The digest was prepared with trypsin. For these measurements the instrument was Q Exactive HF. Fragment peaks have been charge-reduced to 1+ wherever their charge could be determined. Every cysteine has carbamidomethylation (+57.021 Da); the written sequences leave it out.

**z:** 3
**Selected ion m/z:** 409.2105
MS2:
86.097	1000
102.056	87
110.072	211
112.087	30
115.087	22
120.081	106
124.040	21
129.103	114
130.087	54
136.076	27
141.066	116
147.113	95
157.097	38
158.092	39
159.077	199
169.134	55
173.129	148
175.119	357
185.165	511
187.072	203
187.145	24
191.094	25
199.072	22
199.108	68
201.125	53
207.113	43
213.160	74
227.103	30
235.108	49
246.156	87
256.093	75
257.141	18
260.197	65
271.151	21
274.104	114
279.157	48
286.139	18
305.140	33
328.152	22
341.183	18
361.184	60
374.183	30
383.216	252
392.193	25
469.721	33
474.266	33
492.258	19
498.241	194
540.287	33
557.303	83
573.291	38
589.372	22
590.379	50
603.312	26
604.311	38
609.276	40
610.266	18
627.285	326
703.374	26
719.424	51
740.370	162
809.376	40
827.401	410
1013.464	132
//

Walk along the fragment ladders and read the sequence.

Precursor: m/z 409.2105; charge: 3+; neutral mass: 1224.610 Da.

Series: y; read from: C-terminus; start: water plus a proton (19.018):
y1 175.119: +156.101 = R
y2 246.156: +71.037 = A
y3 383.216: +137.060 = H
y4 498.241: +115.025 = D
y5 627.285: +129.044 = E
y6 740.370: +113.085 = L/I
y7 827.401: +87.031 = S
y? 1013.464: +186.063 = a gap, perhaps W, or A + D, or E + G
Step from the final y ion to the whole peptide (MH+): 212.15 = a gap, perhaps L/I + V

Together the steps give <212.15><186.063>SLEDHAR, with each open stretch written as its mass. Read L as L or I.

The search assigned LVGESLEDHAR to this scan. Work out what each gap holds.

212.15: LV, 212.152 by calculation
186.063: GE, 186.064 by calculation
The peptide's calculated mass is 1224.610 Da.

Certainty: 99%
Ions assigned:
m/z 86.10: imm. L/I
m/z 102.06: imm. E
m/z 110.07: imm. H
m/z 112.09: imm. R-17
m/z 129.10: internal-VG-28
m/z 157.10: internal-VG
m/z 158.09: y1-17
m/z 159.08: internal-GE-28
m/z 173.13: internal-SL-28
m/z 175.12: y1
m/z 185.17: a2
m/z 187.07: internal-GE
m/z 201.13: internal-SL
m/z 213.16: b2
m/z 246.16: y2
m/z 256.09: internal-GES-18
m/z 274.10: internal-GES
m/z 286.14: internal-VGE
m/z 305.14: y5-18^2
m/z 383.22: y3
m/z 469.72: y8-18^2
m/z 498.24: y4
m/z 609.28: y5-18
m/z 627.29: y5
m/z 740.37: y6
m/z 827.40: y7
m/z 1013.46: y9